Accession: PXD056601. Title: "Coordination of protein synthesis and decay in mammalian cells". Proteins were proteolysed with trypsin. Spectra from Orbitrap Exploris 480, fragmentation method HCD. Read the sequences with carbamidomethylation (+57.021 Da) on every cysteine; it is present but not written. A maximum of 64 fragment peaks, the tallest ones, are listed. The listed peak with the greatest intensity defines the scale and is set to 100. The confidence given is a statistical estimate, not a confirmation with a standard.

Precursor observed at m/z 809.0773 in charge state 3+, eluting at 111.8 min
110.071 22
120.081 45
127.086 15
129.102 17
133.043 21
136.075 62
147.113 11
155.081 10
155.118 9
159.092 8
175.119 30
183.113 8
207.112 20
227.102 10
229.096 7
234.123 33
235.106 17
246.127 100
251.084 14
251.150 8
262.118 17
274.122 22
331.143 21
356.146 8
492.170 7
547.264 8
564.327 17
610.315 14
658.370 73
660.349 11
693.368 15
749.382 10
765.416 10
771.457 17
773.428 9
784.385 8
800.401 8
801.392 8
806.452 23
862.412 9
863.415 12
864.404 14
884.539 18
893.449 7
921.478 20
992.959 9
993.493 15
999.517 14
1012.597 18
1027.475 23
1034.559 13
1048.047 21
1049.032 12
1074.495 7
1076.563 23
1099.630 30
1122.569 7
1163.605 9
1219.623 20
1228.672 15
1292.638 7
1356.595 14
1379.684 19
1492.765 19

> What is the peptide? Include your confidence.
CLGPPSAHLLSEELDLEFNKR
Assignment confidence: 99%

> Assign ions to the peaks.
a2 = 246.127 | imm. F = 120.081 | FN-CO internal = 234.123 | y1 = 175.119 | y6 = 806.452 | y19++ = 1076.563 | imm. H = 110.071 | b2 = 274.122 | b3 = 331.143 | a1 = 133.043 | y18++ = 1048.047 | y7 = 921.478 | y11 = 1379.684 | y12 = 1492.765 | FN internal = 262.118 | y4 = 564.327 | y5 = 693.368 | GP-CO internal = 127.086 | y17++ = 999.517 | y8 = 1034.559 | GP internal = 155.081 | y9 = 1163.605 | b15-H2O++ = 801.392 | HL internal = 251.150 | y10 = 1292.638

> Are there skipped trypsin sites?
Count: 1. Location: after K20.

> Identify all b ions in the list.
b2 and b3.